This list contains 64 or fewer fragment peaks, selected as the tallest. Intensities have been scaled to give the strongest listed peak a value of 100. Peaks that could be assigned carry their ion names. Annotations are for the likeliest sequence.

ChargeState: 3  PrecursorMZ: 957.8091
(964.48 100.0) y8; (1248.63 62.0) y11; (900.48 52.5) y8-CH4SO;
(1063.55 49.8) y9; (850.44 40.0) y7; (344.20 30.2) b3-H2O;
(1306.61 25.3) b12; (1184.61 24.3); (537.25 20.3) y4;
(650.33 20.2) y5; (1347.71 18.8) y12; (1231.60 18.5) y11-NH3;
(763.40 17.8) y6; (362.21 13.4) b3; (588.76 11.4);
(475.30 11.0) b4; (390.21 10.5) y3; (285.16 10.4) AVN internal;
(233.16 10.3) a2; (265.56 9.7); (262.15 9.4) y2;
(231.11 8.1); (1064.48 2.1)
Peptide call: LFTLLDGTDNSEFAVNAVNSLLM(+15.99)QSR
Certainty: secure, 99%
Modifications: oxidation on M23 | Elemental formula: C124H199N33O43S | Error: -2.3 ppm | Matched intensity: 90% | Cleavages seen: 13 of 25 | Taxon: Sordaria macrospora | Neutral mass: 2870.405 Da | Residues the ladder does not order: L1-T3, L5-E12, F13-A14, N16-A17, S25-R26

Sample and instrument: Taxon: Sordaria macrospora. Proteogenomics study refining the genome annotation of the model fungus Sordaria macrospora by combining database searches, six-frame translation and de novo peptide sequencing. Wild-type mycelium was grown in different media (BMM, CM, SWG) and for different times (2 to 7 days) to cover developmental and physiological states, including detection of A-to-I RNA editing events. Recorded for this sample: strain: R19027 (wild type); genotype: wild type; genome: PRJNA391581; material: mycelium; time: 7 days; medium: BMM liquid medium; method: trypsin digestion, pH 8. The proteins underwent trypsin digestion.